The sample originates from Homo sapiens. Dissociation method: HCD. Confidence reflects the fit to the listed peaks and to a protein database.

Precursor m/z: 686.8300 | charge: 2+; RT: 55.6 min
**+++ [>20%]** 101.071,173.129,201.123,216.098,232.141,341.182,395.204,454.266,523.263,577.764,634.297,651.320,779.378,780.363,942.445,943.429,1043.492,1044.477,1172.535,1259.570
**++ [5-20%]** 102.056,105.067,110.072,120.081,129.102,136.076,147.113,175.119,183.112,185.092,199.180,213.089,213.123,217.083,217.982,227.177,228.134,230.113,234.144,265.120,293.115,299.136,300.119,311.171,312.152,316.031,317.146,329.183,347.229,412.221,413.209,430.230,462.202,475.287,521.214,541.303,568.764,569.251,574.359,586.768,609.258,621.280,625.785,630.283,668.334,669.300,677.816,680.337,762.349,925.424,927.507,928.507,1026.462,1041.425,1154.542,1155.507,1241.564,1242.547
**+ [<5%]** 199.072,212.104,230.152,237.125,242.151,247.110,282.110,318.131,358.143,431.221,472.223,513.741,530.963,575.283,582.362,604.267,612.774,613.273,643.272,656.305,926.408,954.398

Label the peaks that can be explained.
y1 +R	175.119
y2 +G	232.141
y3 +Y	395.204
y4 +Q	523.263
y5 +Q	651.320
y6 +Q(+0.98)	780.363
y7 +Y	943.429
y7++	472.223
y8 +T	1044.477
y9 +Q	1172.535
y9++	586.768
y10 +S	1259.570
y10++	630.283
b2 +IS	201.123
b3 +Q	329.183
b4 +T	430.230
y5-NH3	634.297
y7-NH3	926.408
y8-H2O	1026.462
y8-H2O++	513.741
y9-NH3	1155.507
y9-H2O++	577.764
y10-H2O	1241.564
y10-NH3	1242.547
y10-H2O++	621.280
b2-H2O	183.112
b3-H2O	311.171
b3-NH3	312.152
b4-H2O	412.221
b4-NH3	413.209
b5-H2O	575.283
a2	173.129
p-H2O++	677.816
internal QT-H2O	212.104
internal SQ	216.098
internal QT	230.113
internal TY-CO	237.125
internal TY	265.120
internal YQ(+0.98)	293.115
internal SQT-H2O	299.136
internal SQT	317.146
imm Q	101.071
imm Y	136.076

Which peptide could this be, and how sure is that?
ISQTYQ(+0.98)QQYGR, 0.99

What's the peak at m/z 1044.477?
Identity of m/z 1044.477: y8 - the last 8 residues (TYQQQYGR), charge 1+.

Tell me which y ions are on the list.
y1, y2, y3, y4, y5, y6, y7, y8, y9 and y10.

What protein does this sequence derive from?
Annexin A4 (ANXA4, P09525), residues 124 to 134.